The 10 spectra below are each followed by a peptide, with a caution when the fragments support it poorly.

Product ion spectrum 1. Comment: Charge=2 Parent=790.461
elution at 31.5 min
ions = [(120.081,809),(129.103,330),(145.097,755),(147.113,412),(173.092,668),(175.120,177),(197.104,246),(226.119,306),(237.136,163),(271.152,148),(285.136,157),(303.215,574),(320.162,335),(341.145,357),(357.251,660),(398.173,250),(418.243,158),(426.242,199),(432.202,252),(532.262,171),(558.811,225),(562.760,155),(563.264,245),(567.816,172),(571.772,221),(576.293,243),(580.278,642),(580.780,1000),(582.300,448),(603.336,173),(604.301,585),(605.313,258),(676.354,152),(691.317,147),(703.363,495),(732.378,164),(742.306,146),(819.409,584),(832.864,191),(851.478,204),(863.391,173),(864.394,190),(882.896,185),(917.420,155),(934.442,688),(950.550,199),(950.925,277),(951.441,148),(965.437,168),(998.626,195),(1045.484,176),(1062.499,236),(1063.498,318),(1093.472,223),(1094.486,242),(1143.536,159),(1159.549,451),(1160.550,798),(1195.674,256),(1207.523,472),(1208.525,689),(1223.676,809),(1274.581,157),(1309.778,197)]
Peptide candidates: unknown

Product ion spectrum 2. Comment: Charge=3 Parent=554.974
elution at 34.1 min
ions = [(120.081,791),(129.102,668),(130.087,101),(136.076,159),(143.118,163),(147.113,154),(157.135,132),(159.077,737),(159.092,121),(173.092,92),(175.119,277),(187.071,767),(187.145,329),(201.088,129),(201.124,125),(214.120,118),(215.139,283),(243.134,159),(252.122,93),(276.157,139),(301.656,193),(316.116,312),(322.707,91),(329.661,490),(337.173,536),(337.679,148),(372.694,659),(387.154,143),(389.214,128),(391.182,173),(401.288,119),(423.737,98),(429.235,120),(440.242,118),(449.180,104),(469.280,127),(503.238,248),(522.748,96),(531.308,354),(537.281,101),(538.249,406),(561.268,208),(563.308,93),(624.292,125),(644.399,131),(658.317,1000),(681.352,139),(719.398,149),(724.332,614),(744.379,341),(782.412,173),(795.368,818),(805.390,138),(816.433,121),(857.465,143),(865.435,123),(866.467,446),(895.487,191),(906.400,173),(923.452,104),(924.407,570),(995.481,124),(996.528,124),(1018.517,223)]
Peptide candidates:
- RLNFLGDSDDKIIR via the M+1 peak: possible, 60%
Assignments: 120.081: F immonium | 531.308: b4 | 175.119: y1 | 1018.517: y9 | 644.399: b5 | 816.433: b7 | 401.288: y3 | 423.737: y7²⁺ | 322.707: y5²⁺

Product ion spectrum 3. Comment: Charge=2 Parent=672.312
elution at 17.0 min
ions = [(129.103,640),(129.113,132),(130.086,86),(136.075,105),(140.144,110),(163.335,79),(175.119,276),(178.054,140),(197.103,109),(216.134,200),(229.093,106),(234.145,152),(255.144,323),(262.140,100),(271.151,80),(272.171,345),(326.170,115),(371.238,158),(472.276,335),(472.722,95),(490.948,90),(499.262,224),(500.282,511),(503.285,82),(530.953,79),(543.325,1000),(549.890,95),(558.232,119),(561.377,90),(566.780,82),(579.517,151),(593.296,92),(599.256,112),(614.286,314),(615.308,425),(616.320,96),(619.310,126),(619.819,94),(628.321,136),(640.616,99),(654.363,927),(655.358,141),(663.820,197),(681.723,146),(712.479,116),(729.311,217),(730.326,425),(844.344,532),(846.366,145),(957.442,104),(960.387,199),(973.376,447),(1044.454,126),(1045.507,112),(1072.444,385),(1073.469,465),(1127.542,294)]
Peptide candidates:
- (+57.02)-GRLDDDDEVPR: likely, 65%
Assignments: 844.344: b7 | 500.282: y4 | 1073.469: y9 | 973.376: b8 | 615.308: y5 | 730.326: y6 | 1072.444: b9 | 272.171: y2 | 255.144: y2-NH3 | 614.286: b5 | 175.119: y1 | 499.262: b4 | 729.311: b6 | 960.387: y8 | 371.238: y3 | 129.113: R immonium | 1044.454: a9 | 326.170: int(EVP) | 271.151: b2

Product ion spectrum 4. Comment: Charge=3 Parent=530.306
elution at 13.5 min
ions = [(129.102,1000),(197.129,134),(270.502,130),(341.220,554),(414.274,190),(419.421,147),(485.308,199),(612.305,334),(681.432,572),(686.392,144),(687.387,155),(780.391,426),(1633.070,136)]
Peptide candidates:
- KPQEEPAKPAVPVAK: likely, 70%
- KPQEEPAKPVAPVAK: unlikely, 20%
More than one sequence is compatible with the scan.
Assignments under the best match: 129.102: y1-H2O | 681.432: y7 | 341.220: y7²⁺ | 780.391: b7 | 612.305: b5 | 414.274: y4 | 686.392: b13²⁺ | 197.129: int(VP)

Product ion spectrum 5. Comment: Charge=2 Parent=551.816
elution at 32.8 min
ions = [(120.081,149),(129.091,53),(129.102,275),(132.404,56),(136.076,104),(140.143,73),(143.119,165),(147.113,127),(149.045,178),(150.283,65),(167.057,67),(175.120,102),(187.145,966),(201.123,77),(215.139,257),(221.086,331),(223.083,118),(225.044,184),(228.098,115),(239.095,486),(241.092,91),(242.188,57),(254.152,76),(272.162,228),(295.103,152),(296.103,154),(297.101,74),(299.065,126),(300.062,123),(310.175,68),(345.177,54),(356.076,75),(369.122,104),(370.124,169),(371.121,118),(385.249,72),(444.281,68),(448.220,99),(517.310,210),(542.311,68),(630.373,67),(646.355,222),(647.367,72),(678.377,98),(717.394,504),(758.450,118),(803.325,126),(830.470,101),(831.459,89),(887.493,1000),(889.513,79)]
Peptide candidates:
- TLGLAEGALTR via the M+1 peak: confident, 99%
Intensity explained: 44%
Assignments: 887.493: y9 | 187.145: a2 | 717.394: y7 | 215.139: b2 | 272.162: b3 | 646.355: y6 | 517.310: y5 | 175.120: y1 | 830.470: y8 | 254.152: b3-H2O | 385.249: b4 | 542.311: precursor-H2O²⁺

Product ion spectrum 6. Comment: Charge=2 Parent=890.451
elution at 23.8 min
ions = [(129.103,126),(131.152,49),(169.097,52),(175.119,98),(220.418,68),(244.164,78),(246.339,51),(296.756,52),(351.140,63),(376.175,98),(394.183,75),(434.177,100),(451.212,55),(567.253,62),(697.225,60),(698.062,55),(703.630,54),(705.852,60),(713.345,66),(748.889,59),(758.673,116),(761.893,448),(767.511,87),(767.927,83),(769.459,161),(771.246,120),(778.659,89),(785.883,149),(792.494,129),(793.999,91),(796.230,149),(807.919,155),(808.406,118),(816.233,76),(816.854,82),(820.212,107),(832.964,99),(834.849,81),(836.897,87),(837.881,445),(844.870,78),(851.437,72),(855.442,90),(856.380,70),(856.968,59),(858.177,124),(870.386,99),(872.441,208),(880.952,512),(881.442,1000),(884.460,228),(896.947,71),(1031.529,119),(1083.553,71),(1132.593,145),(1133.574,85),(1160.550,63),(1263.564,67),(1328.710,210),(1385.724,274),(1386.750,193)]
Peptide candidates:
- QQHGPVTFPNASAPTAR via the M+1 peak: probable, 90%
Intensity explained: 43%
Assignments: 881.442: precursor-NH3²⁺ | 880.952: precursor-H2O²⁺ | 761.893: y15²⁺ | 1385.724: y14 | 884.460: y9 | 1328.710: y13 | 1132.593: y11 | 1031.529: y10 | 434.177: b4-NH3 | 175.119: y1 | 376.175: b3-H2O | 394.183: b3 | 1160.550: b11-NH3 | 451.212: b4 | 169.097: int(AP)

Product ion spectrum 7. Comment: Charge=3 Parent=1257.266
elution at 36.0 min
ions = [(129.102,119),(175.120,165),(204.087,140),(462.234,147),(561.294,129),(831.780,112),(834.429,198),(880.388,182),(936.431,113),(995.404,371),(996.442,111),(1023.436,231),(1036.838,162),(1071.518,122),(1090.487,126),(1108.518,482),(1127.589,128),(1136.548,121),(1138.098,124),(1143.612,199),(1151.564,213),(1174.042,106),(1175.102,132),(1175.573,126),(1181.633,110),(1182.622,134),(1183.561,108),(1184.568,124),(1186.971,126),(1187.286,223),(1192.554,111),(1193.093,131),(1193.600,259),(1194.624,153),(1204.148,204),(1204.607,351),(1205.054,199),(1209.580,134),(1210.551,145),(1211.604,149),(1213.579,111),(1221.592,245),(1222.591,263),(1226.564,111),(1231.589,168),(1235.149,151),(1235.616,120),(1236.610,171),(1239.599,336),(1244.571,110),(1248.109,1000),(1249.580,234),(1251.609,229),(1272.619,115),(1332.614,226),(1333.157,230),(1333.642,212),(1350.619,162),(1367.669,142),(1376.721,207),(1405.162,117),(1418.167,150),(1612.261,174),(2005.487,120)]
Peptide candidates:
- VATEFSETATATVKPASEIQDNEQILDM(+15.99)GDVSAER via the M+1 peak: possible, 50%
- VATEFSETATATVKPASEIQDNEQ(+0.98)ILDM(+15.99)GDVSAER: unlikely, 30%
- VATEFSETATATVKPASEIQDN(+0.98)EQILDM(+15.99)GDVSAER: unlikely, 10%
Deamidation and a 13C precursor both add about 1 Da.
Assignments under the best match: 1108.518: b11 | 995.404: y9 | 1222.591: y11 M+1 | 1221.592: y11 | 1332.614: y12-NH3 | 880.388: y8 | 175.120: y1 | 462.234: y4 | 1209.580: b12 | 561.294: y5 | 1090.487: b11-H2O | 936.431: b9

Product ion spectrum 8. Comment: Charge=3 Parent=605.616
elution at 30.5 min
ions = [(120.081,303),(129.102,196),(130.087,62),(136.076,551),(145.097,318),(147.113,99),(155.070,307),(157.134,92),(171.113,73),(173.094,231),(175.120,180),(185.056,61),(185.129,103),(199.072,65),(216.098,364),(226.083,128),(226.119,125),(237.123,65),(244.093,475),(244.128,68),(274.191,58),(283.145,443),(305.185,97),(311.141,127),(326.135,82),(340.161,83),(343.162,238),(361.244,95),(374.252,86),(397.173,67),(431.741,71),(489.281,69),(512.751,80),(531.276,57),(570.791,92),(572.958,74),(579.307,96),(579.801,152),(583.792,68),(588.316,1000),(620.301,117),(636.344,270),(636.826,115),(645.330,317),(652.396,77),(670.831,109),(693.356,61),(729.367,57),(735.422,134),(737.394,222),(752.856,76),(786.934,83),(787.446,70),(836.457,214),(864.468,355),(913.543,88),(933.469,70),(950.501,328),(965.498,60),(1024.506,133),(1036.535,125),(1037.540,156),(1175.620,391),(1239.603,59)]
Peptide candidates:
- YFYTSQC(+57.02)PDINHLR via the M+1 peak: probable, 90%
Intensity explained: 26%
Assignments: 136.076: Y immonium | 283.145: a2 | 864.468: y7 | 120.081: F immonium | 343.162: int(DIN) | 175.120: y1 | 1024.506: y8 | 311.141: b2 | 620.301: y10²⁺ | 670.831: y11²⁺ | 512.751: y8²⁺ | 652.396: y5 | 1239.603: y10

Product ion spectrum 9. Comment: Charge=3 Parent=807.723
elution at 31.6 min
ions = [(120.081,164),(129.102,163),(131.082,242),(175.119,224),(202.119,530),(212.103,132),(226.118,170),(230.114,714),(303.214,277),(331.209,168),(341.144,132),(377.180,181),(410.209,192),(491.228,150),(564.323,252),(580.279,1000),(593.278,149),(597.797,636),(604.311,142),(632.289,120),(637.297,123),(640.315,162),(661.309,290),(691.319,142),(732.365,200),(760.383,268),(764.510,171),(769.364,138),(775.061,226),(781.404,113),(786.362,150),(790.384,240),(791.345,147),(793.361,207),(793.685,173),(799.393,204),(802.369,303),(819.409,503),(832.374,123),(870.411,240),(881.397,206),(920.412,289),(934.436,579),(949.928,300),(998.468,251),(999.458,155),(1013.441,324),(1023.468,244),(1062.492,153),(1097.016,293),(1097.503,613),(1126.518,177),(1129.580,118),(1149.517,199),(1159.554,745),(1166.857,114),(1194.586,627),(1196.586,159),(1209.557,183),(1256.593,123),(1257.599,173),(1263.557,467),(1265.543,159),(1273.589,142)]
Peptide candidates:
- GRS(+79.97)LVYAGELTPVQTEHGDGVR: possible, 60%
- GRSLVY(+79.97)AGELTPVQTEHGDGVR: unlikely, 20%
The doubt is over which residue is modified.
Assignments under the best match: 597.797: y11²⁺ | 1194.586: y11 | 1013.441: b9 | 760.383: y14-H2O²⁺ | 998.468: y9 | 870.411: y8 | 775.061: precursor-H3PO4³⁺ | 175.119: y1 | 1209.557: b11-H2O | 1126.518: b10 | 331.209: y3 | 640.315: y6 | 491.228: y9-NH3²⁺ | 593.278: b5 | 769.364: y7

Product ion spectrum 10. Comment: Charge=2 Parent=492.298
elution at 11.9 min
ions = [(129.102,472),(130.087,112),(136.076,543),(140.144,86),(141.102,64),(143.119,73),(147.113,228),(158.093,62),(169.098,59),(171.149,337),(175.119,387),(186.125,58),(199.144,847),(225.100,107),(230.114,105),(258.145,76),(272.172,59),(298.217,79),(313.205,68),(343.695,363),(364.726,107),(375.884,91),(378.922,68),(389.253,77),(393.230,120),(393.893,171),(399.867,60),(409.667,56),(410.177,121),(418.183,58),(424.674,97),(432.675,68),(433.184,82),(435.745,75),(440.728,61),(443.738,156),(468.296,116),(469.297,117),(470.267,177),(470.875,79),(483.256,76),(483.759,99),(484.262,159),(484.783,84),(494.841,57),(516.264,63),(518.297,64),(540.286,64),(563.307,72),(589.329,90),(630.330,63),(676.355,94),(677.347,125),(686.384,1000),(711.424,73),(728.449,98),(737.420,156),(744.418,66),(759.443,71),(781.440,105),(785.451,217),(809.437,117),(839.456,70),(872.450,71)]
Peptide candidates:
- VVVPAEGK(+57.02)K: likely, 70%
Assignments: 686.384: y6 | 199.144: b2 | 129.102: y1-H2O | 343.695: y6²⁺ | 171.149: a2 | 147.113: y1 | 785.451: y7 | 393.230: y7²⁺ | 130.087: y1-NH3 | 589.329: y5 | 298.217: b3 | 389.253: y3 | 518.297: y4

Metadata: Digestion of the proteins employed trypsin. Measured on LTQ Orbitrap Elite (HCD).